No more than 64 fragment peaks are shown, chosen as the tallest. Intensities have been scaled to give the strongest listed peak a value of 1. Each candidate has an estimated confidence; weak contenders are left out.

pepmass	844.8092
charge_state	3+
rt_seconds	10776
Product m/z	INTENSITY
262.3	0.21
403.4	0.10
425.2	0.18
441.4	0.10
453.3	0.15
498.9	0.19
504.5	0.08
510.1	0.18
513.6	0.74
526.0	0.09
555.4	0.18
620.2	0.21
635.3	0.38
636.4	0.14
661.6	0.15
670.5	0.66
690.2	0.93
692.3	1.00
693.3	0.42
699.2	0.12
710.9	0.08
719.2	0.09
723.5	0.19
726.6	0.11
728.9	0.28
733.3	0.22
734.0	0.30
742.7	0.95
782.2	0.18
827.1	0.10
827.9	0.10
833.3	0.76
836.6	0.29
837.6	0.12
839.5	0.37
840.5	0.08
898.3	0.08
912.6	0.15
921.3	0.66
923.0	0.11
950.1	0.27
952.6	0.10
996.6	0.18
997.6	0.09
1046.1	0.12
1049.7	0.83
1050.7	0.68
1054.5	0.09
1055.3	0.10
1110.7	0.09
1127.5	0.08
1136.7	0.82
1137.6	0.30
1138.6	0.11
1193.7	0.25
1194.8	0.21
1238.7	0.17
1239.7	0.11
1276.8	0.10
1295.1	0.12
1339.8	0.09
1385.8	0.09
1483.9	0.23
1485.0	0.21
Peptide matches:
1. (+229.16)-VAIPLLC(+57.02)LETGSPLFGPLYSR (prob. 99%)
Mods: a TMT 6/10/11-plex tag on the N-terminus and carbamidomethylation on C7; Molecular formula: C115[13C]4H191N26[15N]O31S; Cleavages seen: 14 of 20; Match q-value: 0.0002; Protein: FMP27/BLTP2/Hobbit GFWDK motif-containing RBG unit domain-containing protein (PAPYR_8080, A0ABQ8UFG2); Position in protein: 275-295; Taxon: Paratrimastix pyriformis; Observed mass: 2531.406 Da; Order not fixed by the main ion series: V1-I3, P4-L5, L8-E9, P17-L18, S20-R21
Peak annotations: y2 262.3, y3 425.2, b3 513.6, y5 635.3, y5 isotope 636.4, b10-H2O++ 661.6, b10++ 670.5, b11-H2O++ 690.2, y6 692.3, y6 isotope 693.3, b11++ 699.2, b5 723.5, b12++ 742.7, b13-H2O++ 782.2, b6 836.6, b6 isotope 837.6, y7 839.5, y7 isotope 840.5, b15++ 921.3, y8 952.6, b7 996.6, b7 isotope 997.6, y9 1049.7, y9 isotope 1050.7, b18++ 1054.5, y11 1193.7, y11 isotope 1194.8, b9 1238.7, b9 isotope 1239.7, b10 1339.8, b12 1483.9, b12 isotope 1485.0

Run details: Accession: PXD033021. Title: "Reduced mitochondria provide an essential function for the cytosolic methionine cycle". This sample is of Paratrimastix pyriformis origin. Experimental condition: material: cells; tmt channels: differential centrifugation subcellular fractions (LOPIT). enzyme=trypsin. Fragmentation was carried out by CID, with Orbitrap Fusion as the instrument. Fragment masses are of low resolution, good to about 0.5 m/z.